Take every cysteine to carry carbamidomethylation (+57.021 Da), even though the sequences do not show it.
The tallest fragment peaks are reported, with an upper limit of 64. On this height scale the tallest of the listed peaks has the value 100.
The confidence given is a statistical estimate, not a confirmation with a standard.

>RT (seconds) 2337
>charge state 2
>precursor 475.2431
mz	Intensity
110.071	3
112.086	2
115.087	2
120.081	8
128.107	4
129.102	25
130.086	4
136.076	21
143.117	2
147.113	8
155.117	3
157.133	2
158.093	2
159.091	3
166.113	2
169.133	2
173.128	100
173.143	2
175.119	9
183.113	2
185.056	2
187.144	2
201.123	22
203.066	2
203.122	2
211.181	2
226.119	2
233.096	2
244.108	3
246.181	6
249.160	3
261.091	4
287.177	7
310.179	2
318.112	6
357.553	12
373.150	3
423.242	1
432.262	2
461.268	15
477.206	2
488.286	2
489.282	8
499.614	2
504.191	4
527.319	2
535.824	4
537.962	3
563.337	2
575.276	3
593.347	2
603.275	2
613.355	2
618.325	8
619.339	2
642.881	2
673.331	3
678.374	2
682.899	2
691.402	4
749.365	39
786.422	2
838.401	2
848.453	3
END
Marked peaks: 147.113 -> y1 +K | 246.181 -> y2 +V | 432.262 -> y3 +W | 489.282 -> y4 +G | 618.325 -> y5 +E | 749.365 -> y6 +M | 201.123 -> b2 +TV | 129.102 -> y1-H2O | 130.086 -> y1-NH3 | 183.113 -> b2-H2O | 173.128 -> a2 | 233.096 -> internal ME-CO | 244.108 -> internal GW | 261.091 -> internal ME | 318.112 -> internal MEG | 373.150 -> internal EGW | 504.191 -> internal MEGW | 159.091 -> immonium W
Best candidate: TVMEGWVK
Chance of being right: 99%
Theoretical neutral mass: 948.4739 Da; Explained intensity: 61%; Order not fixed by the main ion series: T1-V2

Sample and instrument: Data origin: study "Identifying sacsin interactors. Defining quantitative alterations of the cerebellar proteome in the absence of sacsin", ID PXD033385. Species listed for the study: Homo sapiens and Mus musculus. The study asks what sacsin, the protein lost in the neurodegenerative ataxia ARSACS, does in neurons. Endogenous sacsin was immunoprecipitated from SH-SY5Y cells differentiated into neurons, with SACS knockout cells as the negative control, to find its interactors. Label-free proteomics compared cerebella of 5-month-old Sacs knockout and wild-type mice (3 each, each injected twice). The protease here was trypsin. Fragmented using HCD.